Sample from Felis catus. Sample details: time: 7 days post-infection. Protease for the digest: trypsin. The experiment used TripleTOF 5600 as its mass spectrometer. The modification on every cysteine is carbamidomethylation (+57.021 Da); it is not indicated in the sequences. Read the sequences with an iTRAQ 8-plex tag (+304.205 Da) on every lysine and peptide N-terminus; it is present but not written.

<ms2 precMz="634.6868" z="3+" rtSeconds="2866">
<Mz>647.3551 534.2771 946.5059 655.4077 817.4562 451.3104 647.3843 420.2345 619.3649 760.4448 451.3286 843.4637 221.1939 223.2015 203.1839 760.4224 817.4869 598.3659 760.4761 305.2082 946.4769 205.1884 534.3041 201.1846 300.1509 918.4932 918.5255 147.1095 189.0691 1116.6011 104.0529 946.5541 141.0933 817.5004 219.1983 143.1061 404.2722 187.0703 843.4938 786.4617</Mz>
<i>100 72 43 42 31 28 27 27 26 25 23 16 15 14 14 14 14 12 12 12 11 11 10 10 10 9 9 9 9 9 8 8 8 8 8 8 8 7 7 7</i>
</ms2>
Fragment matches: 451.3104: y1 +K | 655.4077: y3 +GF | 786.4617: y4 +M | 843.4637: y5 +G | 420.2345: b1 +D | 534.2771: b2 +N | 647.3551: b3 +L | 760.4448: b4 +L | 817.4869: b5 +G | 946.5059: b6 +E | 1116.6011: b8 +LG | 534.3041: y7-18^2 | 619.3649: a3 | 187.0703: int. GE | 189.0691: int. GM | 300.1509: int. LGE | 104.0529: immonium M | 305.2082: whole tag
First choice: DNLLGELGMGFK
Match confidence: very strong
Mods: only the fixed ones | Calculated monoisotopic mass: 1901.0542 Da | Error: -8.2 ppm | Intensity explained: 63% | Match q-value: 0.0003 | Measured neutral mass: 1901.039 Da | Order not shown by the fragments: G10-F11